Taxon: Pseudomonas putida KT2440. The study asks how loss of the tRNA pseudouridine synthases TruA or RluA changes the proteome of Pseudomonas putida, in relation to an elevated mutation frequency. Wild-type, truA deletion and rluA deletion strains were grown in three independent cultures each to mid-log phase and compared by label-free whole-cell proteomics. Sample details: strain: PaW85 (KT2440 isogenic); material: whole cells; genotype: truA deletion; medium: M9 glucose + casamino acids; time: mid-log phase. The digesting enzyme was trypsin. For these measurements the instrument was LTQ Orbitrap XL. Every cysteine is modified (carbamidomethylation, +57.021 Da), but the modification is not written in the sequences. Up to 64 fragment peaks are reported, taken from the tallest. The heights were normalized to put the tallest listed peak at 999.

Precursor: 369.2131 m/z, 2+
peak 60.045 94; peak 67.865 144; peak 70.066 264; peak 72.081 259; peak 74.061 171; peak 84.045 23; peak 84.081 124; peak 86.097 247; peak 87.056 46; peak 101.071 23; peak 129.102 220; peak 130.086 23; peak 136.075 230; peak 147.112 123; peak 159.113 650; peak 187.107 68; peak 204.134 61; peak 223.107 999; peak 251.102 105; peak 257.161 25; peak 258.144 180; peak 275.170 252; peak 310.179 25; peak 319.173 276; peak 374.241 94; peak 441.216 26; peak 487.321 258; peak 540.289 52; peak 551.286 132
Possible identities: {"YSIVAGK": "almost certain"}
PTMs: none
Precursor mass error: -0.4 ppm
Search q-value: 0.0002
Source protein: Malate synthase G (glcB, A0A2Z4RKW7)
Location: 193-199
Protein's organism: Pseudomonas putida
Neutral mass: 736.412 Da
Residues whose order the peaks leave open: Y1-S2
Ions assigned: a2 223.107, imm. V 72.081, y5 487.321, y3 275.170, imm. L/I 86.097, imm. Y 136.075, y1-H2O 129.102, y3-NH3 258.144, imm. K-NH3 84.081, y1 147.112, b2 251.102, y4 374.241, imm. S 60.045, y2-NH3 187.107, y2 204.134, y3-H2O 257.161, y1-NH3 130.086